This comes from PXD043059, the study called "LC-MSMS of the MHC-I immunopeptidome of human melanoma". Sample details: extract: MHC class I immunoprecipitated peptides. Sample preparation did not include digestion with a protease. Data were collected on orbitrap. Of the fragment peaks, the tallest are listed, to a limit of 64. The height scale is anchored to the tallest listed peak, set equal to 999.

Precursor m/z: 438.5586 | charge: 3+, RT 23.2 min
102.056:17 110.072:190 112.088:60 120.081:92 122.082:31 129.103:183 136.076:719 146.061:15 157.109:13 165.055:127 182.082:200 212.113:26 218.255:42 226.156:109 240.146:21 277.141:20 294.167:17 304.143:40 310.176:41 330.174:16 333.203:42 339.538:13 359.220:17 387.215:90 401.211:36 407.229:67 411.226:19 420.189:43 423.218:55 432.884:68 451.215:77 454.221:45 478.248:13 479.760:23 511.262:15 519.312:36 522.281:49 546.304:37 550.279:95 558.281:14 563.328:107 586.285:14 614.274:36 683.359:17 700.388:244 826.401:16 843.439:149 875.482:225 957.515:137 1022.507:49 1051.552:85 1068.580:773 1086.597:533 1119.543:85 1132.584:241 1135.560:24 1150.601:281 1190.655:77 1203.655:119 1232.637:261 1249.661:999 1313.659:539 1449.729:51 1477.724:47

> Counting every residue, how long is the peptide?
Number of residues: 9.

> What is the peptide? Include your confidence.
1) RM[Oxidation]FYHRPKY (very strong)

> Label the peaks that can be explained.
110.072 (imm. H) | 112.088 (imm. R-NH3) | 120.081 (imm. F) | 136.076 (imm. Y) | 182.082 (y1) | 240.146 (b2-CH4SO) | 304.143 (b2) | 310.176 (y2) | 387.215 (b3-CH4SO) | 407.229 (y3) | 423.218 (a3) | 432.884 (precursor-NH3+++) | 451.215 (b3) | 454.221 (b6++) | 519.312 (internal HRPK) | 546.304 (y4-NH3) | 550.279 (b4-CH4SO) | 558.281 (b8-NH3++) | 563.328 (y4) | 586.285 (a4) | 614.274 (b4) | 683.359 (y5-NH3) | 700.388 (y5) | 843.439 (b6-CH4SO) | 1068.580 (b8-CH4SO) | 1132.584 (b8) | 1313.659 (precursor)

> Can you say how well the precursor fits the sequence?
With a calculated m/z of 438.5572, the error comes to +3.1 ppm.